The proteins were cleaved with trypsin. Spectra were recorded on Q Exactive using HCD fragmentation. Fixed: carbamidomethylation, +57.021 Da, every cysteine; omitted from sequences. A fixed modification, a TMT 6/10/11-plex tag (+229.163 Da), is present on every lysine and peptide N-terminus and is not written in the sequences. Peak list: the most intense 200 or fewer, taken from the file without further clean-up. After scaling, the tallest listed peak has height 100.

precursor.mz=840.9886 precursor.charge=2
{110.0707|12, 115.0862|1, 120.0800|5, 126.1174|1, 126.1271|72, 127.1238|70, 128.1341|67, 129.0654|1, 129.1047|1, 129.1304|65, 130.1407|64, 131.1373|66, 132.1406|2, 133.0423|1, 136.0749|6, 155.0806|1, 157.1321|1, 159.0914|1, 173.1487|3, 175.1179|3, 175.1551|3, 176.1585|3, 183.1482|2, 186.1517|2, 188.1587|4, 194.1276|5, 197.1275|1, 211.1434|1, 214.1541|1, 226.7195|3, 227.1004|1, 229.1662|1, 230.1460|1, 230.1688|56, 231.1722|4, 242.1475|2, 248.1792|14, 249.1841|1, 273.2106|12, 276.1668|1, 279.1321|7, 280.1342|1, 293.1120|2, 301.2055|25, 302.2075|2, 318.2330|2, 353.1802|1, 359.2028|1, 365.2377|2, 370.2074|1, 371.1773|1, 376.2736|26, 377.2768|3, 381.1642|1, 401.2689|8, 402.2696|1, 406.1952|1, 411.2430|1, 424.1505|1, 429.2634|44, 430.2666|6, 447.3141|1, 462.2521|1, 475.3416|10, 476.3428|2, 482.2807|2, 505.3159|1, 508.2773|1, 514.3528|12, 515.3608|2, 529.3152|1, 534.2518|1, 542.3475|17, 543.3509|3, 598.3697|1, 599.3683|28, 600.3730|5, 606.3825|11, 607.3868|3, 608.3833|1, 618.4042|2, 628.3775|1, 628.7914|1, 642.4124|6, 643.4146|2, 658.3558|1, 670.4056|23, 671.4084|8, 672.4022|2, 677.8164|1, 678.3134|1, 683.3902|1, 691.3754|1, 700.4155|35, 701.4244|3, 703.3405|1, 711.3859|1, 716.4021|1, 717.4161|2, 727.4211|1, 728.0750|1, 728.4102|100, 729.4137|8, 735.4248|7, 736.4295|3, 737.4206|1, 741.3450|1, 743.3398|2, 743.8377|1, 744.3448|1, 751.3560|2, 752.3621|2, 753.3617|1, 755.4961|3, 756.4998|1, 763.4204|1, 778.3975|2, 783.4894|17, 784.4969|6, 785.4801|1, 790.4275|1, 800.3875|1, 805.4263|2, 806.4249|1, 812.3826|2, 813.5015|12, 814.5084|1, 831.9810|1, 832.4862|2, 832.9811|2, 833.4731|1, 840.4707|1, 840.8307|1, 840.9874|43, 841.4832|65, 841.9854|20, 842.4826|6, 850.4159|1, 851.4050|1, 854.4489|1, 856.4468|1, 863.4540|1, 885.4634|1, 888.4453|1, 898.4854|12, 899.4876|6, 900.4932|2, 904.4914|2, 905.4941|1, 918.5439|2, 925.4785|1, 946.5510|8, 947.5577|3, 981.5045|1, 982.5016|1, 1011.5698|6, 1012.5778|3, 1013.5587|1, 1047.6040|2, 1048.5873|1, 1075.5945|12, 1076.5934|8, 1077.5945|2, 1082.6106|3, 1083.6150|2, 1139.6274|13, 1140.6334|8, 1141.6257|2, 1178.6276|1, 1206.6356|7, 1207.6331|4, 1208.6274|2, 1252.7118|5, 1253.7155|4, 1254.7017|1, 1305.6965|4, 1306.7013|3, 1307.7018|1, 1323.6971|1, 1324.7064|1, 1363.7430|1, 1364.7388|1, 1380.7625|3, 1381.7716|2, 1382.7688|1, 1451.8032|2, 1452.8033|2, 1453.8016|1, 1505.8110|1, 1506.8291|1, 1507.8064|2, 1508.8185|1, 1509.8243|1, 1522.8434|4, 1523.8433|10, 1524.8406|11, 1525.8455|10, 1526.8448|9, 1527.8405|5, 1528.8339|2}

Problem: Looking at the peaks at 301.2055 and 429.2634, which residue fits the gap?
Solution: Here the gap is 128.0579, a match for glutamine (Q) with its residue mass of 128.0586.

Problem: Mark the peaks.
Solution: 126.13: tag reporter, 127.12: tag reporter, 128.13: tag reporter, 131.14: tag reporter, 841.48: precursor++ isotope, 129.13: tag reporter, 130.14: tag reporter, 230.17: whole tag, 429.26: b2, 840.99: precursor++, 599.37: b4, 376.27: y1, 301.21: b1, 670.41: b5, 841.99: precursor++ 2nd isotope, 542.35: b3, 783.49: b6, 1139.63: y8, 898.49: y5, 1075.59: b8, 273.21: a1, 514.35: a3, 606.38: y3, 475.34: y2, 401.27: a2, 1140.63: y8 isotope, 1076.59: b8 isotope, 671.41: b5 isotope, 946.55: b7, 735.42: y4, 1206.64: b9, 430.27: b2 isotope, 899.49: y5 isotope, 136.07: imm Y, 784.50: b6 isotope, 842.48: precursor++ 3rd isotope, 1011.57: y6, 642.41: a5, 1252.71: y9, 600.37: b4 isotope, 231.17: whole tag isotope, 1207.63: b9 isotope, 1305.70: b10, 1253.72: y9 isotope, 377.28: y1 isotope, 543.35: b3 isotope, 607.39: y3 isotope, 947.56: b7 isotope, 1012.58: y6 isotope, 755.50: a6, 1082.61: y7, 1380.76: y10, 1306.70: b10 isotope, 736.43: y4 isotope, 242.15: internal QI, 132.14: tag reporter isotope, 1141.63: y8 2nd isotope, 1083.62: y7 isotope, 832.49: precursor-H2O++ isotope, 302.21: b1 isotope, 832.98: precursor-H2O++ 2nd isotope, 643.41: a5 isotope, 476.34: y2 isotope, 672.40: b5 2nd isotope, 717.42: y4-H2O, 1208.63: b9 2nd isotope, 515.36: a3 isotope, 293.11: internal YE, 1381.77: y10 isotope, 1077.59: b8 2nd isotope, 1047.60: a8, 918.54: a7, 900.49: y5 2nd isotope, 214.15: internal QI-CO, 756.50: a6 isotope, 1363.74: y10-NH3, 831.98: precursor-H2O++, 1364.74: y10-NH3 isotope, 1254.70: y9 2nd isotope, 608.38: y3 2nd isotope, 402.27: a2 isotope, 370.21: internal QIGA, 1178.63: a9, 1307.70: b10 2nd isotope, 833.47: precursor-H2O++ 3rd isotope, 1382.77: y10 2nd isotope, 424.15: internal YEM, 126.12: tag reporter, 406.20: internal IYE, 129.07: internal GA, 737.42: y4 2nd isotope

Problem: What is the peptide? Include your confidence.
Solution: AQIGAIYEMVK [firm]

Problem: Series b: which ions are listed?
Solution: b1, b2, b3, b4, b5, b6, b7, b8, b9 and b10.

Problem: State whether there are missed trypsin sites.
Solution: Missed cleavages: none.

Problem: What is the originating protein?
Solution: Aldehyde dehydrogenase family 3 member F1 (ALDH3F1, Q70E96), residues 32 to 42 (other genes whose proteins hold it: 2).

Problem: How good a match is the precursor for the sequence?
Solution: A theoretical m/z of 840.9916 puts the error at -3.5 ppm.